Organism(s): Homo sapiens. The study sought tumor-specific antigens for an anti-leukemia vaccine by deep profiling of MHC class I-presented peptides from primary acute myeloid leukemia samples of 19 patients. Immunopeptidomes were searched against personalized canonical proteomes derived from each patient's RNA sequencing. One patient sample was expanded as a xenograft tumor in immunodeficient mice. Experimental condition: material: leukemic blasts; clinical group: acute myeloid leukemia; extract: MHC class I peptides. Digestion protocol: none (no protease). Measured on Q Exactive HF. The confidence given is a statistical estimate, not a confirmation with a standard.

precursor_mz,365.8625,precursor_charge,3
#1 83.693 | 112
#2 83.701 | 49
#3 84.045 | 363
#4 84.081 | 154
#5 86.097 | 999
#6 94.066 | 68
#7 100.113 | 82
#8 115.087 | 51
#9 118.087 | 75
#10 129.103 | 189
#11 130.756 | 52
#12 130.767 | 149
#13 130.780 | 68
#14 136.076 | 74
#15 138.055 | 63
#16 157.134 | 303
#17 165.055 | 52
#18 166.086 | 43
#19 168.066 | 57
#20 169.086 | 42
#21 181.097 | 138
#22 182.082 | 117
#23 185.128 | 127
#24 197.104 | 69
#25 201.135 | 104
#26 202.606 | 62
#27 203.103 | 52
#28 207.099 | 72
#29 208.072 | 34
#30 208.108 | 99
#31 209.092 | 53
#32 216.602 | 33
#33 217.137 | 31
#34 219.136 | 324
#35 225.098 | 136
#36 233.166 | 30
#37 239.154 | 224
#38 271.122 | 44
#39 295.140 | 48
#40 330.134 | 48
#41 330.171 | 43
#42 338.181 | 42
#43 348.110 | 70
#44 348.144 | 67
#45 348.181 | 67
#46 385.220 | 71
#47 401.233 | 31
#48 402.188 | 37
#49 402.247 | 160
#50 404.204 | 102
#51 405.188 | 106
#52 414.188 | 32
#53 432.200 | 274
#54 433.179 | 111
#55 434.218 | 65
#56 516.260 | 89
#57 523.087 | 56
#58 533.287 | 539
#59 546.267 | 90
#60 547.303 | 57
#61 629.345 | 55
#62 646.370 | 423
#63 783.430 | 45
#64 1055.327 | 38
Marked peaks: y1 +V = 118.087, y3 +RQ = 402.247, y4 +M = 533.287, y5 +L = 646.370, y6 +H = 783.430, y3-NH3 = 385.220, y4-NH3 = 516.260, y5-NH3 = 629.345, b2-H2O = 208.108, b2-NH3 = 209.092, b3-H2O = 295.140, b4-H2O = 432.200, b4-NH3 = 433.179, b4-H2O^2 = 216.602, b5-NH3 = 546.267, internal SH-CO = 197.104, internal SH = 225.098, internal SHL = 338.181, internal LMR = 401.233, immonium Q-NH3 = 84.045, immonium L/I = 86.097
ID: QPSHLMRQV, almost certain, 99%
Mods: none
Formula: C46H78N16O13S
Precursor error: +0.2 ppm
Share of listed intensity explained: 50%
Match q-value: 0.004
From protein: Myb-binding protein 1A (MYBBP1A, Q9BQG0)
Position in protein: 661-669
Observed mass: 1094.566 Da
Stretches of unproven order: Q1-S3, R7-Q8